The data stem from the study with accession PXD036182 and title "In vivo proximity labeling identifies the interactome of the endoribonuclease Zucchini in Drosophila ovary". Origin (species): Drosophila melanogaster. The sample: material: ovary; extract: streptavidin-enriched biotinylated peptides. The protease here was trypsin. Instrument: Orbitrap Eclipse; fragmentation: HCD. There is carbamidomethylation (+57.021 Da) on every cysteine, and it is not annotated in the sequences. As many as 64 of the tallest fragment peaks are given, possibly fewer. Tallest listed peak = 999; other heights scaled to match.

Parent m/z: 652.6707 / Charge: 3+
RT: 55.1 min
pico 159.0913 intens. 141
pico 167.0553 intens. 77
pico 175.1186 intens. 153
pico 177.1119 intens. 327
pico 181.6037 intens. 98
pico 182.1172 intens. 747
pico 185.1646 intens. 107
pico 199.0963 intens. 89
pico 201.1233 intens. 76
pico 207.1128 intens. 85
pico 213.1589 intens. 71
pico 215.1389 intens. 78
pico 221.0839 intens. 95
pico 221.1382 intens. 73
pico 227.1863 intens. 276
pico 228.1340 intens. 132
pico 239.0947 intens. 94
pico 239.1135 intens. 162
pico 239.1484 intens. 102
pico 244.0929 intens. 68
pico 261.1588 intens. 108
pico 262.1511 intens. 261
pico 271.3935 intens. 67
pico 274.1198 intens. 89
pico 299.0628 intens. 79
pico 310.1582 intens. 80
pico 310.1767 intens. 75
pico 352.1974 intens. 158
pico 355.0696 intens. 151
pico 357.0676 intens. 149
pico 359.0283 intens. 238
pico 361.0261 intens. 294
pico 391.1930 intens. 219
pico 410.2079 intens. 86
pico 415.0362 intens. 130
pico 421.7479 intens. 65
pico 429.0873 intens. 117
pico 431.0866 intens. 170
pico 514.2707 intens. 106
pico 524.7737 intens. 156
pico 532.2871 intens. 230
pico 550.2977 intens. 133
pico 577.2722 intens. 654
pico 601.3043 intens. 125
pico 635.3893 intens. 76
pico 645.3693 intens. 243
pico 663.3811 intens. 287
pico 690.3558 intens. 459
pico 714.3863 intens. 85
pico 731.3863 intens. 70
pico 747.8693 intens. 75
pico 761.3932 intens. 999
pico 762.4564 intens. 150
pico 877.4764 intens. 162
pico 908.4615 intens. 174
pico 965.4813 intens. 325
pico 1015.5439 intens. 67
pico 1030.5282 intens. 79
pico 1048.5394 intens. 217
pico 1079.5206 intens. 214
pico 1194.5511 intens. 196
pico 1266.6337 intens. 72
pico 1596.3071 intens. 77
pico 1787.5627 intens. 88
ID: HTIPTLVDNGFALWESR
Certainty: likely, 75%
Other contenders: HTIPTLVDNGFAIWESR [long shot, 25%]
The sequence fits with Ile and with Leu.
Labelled peaks, assuming the first:
| m/z | ion |
|---|---|
| 159.0913 | imm(W) |
| 175.1186 | y(1) |
| 185.1646 | int LV-CO |
| 213.1589 | int LV |
| 215.1389 | int TI |
| 239.1135 | b(2) |
| 262.1511 | y(2) |
| 352.1974 | b(3) |
| 391.1930 | y(3) |
| 524.7737 | b(10)++ |
| 532.2871 | b(5)-H2O |
| 550.2977 | b(5) |
| 577.2722 | y(4) |
| 635.3893 | a(6) |
| 645.3693 | b(6)-H2O |
| 663.3811 | b(6) |
| 690.3558 | y(5) |
| 761.3932 | y(6) |
| 762.4564 | b(7) |
| 877.4764 | b(8) |
| 908.4615 | y(7) |
| 965.4813 | y(8) |
| 1030.5282 | b(10)-H2O |
| 1048.5394 | b(10) |
| 1079.5206 | y(9) |
| 1194.5511 | y(10) |